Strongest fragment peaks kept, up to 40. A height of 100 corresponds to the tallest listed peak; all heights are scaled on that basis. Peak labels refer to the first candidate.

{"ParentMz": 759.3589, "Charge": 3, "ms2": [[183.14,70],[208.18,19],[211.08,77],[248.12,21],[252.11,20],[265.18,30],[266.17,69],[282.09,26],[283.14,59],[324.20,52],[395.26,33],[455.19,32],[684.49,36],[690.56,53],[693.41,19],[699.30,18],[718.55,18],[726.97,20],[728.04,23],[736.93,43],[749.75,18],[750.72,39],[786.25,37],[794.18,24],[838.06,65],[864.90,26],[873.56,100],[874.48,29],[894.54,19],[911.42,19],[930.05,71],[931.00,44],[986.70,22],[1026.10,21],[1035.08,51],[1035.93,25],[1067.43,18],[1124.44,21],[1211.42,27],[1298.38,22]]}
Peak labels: y2 +QK[Label:13C(6)15N(2)] 283.14, y4 +GD 455.19, y6 +ED 699.30, y7 +S 786.25, y10 +GSH 1067.43, y11 +G 1124.44, y12 +S 1211.42, y13 +S 1298.38, y14(2+) +S 693.41, y15(2+) +S 736.93, y16(2+) +D 794.18, y17(2+) +S 838.06, y18(2+) +A 873.56, y19(2+) +L 930.05, y20(2+) +L 986.70, y21(2+) +P 1035.08, y21(3+) 690.56, b2 +K[Label:13C(6)15N(2)]A 208.18, b5(2+) +PLL 266.17, b19(2+) 911.42, y2-H2O 265.18, y15-H2O(2+) 728.04, y21-H2O(2+) 1026.10
Call: K[Label:13C(6)15N(2)]APLLASDSSSSGGSHSEDGDQK[Label:13C(6)15N(2)] (0.99)
Explained intensity: 60% | Bonds covered: 16 of 22 | Species: Homo sapiens | Order taken from the database: K1-A2, G14-H16, E18-D19, G20-D21, Q22-K23

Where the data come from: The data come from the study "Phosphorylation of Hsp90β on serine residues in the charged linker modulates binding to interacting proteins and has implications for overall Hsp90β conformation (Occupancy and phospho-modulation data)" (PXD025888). The sample was obtained from Homo sapiens. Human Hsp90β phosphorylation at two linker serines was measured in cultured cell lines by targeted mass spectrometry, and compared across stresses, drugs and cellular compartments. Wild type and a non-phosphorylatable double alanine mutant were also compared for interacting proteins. Instrument: Orbitrap Fusion. Expect fragment mass errors of up to 0.5 m/z.